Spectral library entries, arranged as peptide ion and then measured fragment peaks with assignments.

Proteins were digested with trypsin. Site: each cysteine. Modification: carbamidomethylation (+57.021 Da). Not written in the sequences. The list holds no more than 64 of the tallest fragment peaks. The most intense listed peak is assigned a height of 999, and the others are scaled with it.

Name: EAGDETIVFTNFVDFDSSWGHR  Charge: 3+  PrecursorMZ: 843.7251
84.040:169
86.091:152
110.065:118
120.075:844
127.043:93
136.068:101
155.074:223
167.085:135
173.050:231
173.086:240 a2
175.113:307 y1
183.070:323 b2-H2O
185.156:113
187.138:189
195.079:338
212.105:127
213.084:253
215.132:220
216.089:217
217.088:127
219.142:291
221.128:110
231.100:231
234.123:203
235.107:211
244.088:136
245.077:203
247.136:129
249.117:149
262.115:135
263.095:127
274.125:144
295.140:144 y2-NH3
302.101:162 internal GDE
309.116:427
310.099:121
312.175:115 y2
328.113:248
330.173:118
345.155:164 internal FTN-H2O
346.136:105
352.173:204 y3-NH3
355.118:364 b4-H2O
363.167:349 internal FTN
364.150:111
367.130:110
369.201:217 y3
373.140:119 b4
385.131:262
482.243:107
510.235:119 internal FTNF
549.198:136
555.274:161 y4
567.203:259
585.219:133 b6-H2O
642.310:132 y5
729.351:999 y6
730.341:146
991.468:483 y8
1089.464:152 y9-NH3
1106.488:879 y9
1107.470:168
1205.566:466 y10
1352.635:136 y11
Chance of being right: 0.99

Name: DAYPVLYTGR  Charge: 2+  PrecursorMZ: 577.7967
84.077:71
86.096:166 immonium L/I
91.049:59
110.066:119
130.092:59
136.071:999
158.095:71 y1-NH3
159.081:106 a2
169.129:259
175.116:130 y1
197.126:285 internal PV
215.134:82
233.125:82 internal YP-CO
244.163:118
249.167:104
261.122:71 internal YP
277.152:47 internal LY
310.216:130 internal PVL
316.158:106 y3-NH3
330.159:47
333.179:59 y3
418.192:47
430.250:56
438.139:35
445.279:36
461.231:59
473.265:47
496.251:272 y4
545.255:43
588.317:82
592.296:53 y5-NH3
605.293:59
609.343:534 y5
652.311:47
708.409:166 y6
741.385:24
751.394:59
761.447:35
778.359:36
788.429:35 y7-NH3
805.464:699 y7
812.412:35
815.387:39
828.471:24
831.476:24
844.460:24
847.378:24
968.513:59 y8
968.596:12
1008.490:24
1376.764:12
1460.706:13
Chance of being right: 0.99

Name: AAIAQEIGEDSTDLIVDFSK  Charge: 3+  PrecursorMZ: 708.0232
84.079:135 immonium K-NH3
86.096:999 immonium L/I
120.078:200 immonium F
129.100:187 y1-H2O
130.085:187 y1-NH3
136.068:120
143.078:121 b2
147.114:108 y1
157.128:134
159.082:80
171.077:94
183.074:160
185.121:94
185.158:94
187.069:326 internal GE
195.079:81
199.177:190
200.100:227 internal AQ
201.120:188 internal DL-CO
215.138:120
216.130:200 y2-H2O
217.080:195 internal TD
225.125:94
227.062:94
229.115:134 internal DL
231.104:120
234.142:510 y2
235.103:157 internal FS
256.164:404 b3
258.106:430 internal QE
263.098:107 internal DF
268.090:134
284.162:94
286.100:160 internal DST-H2O
296.169:80
300.156:94 internal EIG
302.096:187 internal GED
304.109:147 internal DST
308.157:80
312.120:228
312.159:84
314.124:80
327.193:134 b4
328.193:281
329.145:321 internal AQE
342.185:175
354.171:80
362.164:80
363.202:114 y3-H2O
371.113:94
381.213:635 y3
385.214:113
397.224:159
411.214:89
415.180:88 internal IGED
426.180:86
454.159:94
478.241:94 y4-H2O
496.239:624 y4
539.278:83
584.310:134 b6
595.312:692 y5
821.475:214 y7
936.501:215 y8
Chance of being right: 0.99